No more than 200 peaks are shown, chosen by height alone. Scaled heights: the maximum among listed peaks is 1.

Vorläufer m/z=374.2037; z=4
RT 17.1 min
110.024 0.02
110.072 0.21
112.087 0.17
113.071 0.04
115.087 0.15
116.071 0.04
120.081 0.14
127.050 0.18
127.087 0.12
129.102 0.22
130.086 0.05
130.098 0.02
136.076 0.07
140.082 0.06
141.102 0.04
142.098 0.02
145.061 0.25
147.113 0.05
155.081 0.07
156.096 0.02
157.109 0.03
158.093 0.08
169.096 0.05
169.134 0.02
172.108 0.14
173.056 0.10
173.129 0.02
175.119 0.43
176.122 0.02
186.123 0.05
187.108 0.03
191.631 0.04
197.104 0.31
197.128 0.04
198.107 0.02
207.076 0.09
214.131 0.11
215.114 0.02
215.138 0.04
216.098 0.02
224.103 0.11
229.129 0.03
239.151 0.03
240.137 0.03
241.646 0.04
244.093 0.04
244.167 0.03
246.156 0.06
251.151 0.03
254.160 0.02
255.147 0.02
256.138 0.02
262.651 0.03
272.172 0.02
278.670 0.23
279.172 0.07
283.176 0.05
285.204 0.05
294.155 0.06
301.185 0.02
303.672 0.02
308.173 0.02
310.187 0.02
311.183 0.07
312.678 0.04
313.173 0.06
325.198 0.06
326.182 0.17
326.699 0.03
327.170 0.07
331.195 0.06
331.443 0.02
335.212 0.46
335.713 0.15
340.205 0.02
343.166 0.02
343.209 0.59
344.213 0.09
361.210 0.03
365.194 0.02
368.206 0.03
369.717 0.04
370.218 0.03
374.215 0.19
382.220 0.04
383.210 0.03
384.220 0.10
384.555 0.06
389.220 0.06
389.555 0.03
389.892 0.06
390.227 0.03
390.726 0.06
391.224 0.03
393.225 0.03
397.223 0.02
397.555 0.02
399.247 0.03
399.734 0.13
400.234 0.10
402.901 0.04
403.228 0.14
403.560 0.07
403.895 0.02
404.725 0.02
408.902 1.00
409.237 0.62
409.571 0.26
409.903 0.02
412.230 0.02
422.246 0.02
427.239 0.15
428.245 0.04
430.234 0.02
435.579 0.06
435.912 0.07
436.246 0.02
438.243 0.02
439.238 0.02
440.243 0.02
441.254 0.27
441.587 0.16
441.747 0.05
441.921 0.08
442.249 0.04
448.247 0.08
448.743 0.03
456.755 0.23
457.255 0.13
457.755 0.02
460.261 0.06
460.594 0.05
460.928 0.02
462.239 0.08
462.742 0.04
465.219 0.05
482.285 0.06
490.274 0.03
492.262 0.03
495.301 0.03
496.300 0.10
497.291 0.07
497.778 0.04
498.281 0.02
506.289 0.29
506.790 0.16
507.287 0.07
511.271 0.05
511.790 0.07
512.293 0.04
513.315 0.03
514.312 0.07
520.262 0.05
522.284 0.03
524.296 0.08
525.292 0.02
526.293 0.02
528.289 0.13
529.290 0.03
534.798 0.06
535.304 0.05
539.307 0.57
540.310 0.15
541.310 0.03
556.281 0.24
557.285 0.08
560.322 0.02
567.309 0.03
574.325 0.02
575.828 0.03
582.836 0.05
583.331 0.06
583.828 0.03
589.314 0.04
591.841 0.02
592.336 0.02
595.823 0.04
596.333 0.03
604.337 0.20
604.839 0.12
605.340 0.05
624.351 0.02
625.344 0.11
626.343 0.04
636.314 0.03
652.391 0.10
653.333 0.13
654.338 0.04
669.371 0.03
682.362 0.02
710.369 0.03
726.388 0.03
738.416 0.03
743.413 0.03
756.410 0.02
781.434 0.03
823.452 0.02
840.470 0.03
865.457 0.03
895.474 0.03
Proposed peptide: DGPGRVNELGRPAR
Est. probability: 99%
Other candidates: none
Modifications: none
Chemical formula: C61H104N24O20
Calculated monoisotopic mass: 1492.7859 Da
Backbone bonds with an ion: 12 of 13
Ions assigned: 112.087 immonium R-NH3; 127.087 int. GP-CO; 141.102 int. PA-CO; 145.061 a2; 155.081 int. GP; 157.109 y1-H2O; 158.093 y1-NH3; 169.096 int. PA; 172.108 y3²⁺; 173.056 b2; 175.119 y1; 176.122 y1 iso1; 214.131 int. GR; 216.098 int. NE-CO; 229.129 y2-NH3; 241.646 y4-NH3²⁺; 244.093 int. NE; 246.156 y2; 254.160 int. RP; 278.670 y5²⁺; 279.172 y5²⁺ iso1; 311.183 int. PGR; 325.198 y3-H2O; 326.182 y3-NH3; 326.699 y6-NH3²⁺; 331.195 y12⁴⁺; 331.443 y12⁴⁺ iso1; 335.212 y6²⁺; 335.713 y6²⁺ iso1; 343.209 y3; 344.213 y3 iso1; 368.206 int. GPGR; 370.218 int. RVN; 382.220 int. GRPA; 389.892 y10³⁺; 390.227 y10³⁺ iso1; 390.726 y7-H2O²⁺; 399.734 y7²⁺; 400.234 y7²⁺ iso1; 408.902 y11³⁺; 409.237 y11³⁺ iso1; 409.571 y11³⁺ iso2; 409.903 y11³⁺ iso3; 427.239 int. GRVN; 428.245 int. GRVN iso1; 441.254 y12³⁺; 441.587 y12³⁺ iso1; 441.921 y12³⁺ iso2; 456.755 y8²⁺; 457.255 y8²⁺ iso1; 457.755 y8²⁺ iso2; 460.261 y13³⁺; 460.594 y13³⁺ iso1; 460.928 y13³⁺ iso2; 465.219 b5-H2O; 482.285 y4-NH3; 497.778 y9-NH3²⁺; 498.281 y9-NH3²⁺ iso1; 506.289 y9²⁺; 506.790 y9²⁺ iso1; 507.287 y9²⁺ iso2; 524.296 int. PGRVN; 539.307 y5-NH3; 540.310 y5-NH3 iso1; 541.310 y5-NH3 iso2; 575.828 y10-NH3²⁺; 604.337 y11-NH3²⁺; 604.839 y11-NH3²⁺ iso1; 605.340 y11-NH3²⁺ iso2; 652.391 y6-NH3; 653.333 int. PGRVNE; 654.338 int. PGRVNE iso1; 781.434 y7-NH3; 895.474 y8-NH3

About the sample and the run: Sample conditions: run type: standard. Which fragmentation method? HCD. No biological sample was used; the peptides were synthesised.